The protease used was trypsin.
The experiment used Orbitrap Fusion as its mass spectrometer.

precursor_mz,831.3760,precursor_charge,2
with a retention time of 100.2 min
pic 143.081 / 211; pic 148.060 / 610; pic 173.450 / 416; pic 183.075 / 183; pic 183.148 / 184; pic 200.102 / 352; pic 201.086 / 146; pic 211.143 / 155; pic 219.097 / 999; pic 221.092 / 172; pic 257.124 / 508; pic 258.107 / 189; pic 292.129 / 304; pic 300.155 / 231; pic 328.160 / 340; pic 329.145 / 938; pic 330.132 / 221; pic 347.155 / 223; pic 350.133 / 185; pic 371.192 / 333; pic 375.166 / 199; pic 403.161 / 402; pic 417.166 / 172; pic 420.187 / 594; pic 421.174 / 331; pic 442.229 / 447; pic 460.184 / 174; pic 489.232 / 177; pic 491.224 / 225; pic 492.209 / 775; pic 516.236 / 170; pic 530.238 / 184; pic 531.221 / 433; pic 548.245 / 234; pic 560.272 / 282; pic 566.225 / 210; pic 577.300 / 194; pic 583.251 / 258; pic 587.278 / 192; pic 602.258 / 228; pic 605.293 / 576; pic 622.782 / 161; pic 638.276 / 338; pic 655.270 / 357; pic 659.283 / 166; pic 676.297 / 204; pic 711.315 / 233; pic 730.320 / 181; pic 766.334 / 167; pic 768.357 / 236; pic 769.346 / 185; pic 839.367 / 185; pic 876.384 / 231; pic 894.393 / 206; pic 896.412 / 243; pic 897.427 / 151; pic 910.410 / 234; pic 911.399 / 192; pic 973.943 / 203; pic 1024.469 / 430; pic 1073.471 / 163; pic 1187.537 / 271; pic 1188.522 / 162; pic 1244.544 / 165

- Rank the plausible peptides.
  1. AAIDAYYQQYGAQAE | almost certain, 99%

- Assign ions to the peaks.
    148.060 y1
  219.097 y2
  347.155 y3
  638.276 y6
  766.334 y7
  894.393 y8
  143.081 b2
  371.192 b4
  442.229 b5
  605.293 b6
  768.357 b7
  896.412 b8
  1024.469 b9
  1187.537 b10
  1244.544 b11
  201.086 y2-H2O
  329.145 y3-H2O
  330.132 y3-NH3
  876.384 y8-H2O
  587.278 b6-H2O
  577.300 a6
  257.124 internal-GAQ
  292.129 internal-YGA
  300.155 internal-AID
  328.160 internal-GAQA
  350.133 internal-DAY
  420.187 internal-YQQ
  583.251 internal-YYQQ

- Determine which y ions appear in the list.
  y1, y2, y3, y6, y7 and y8.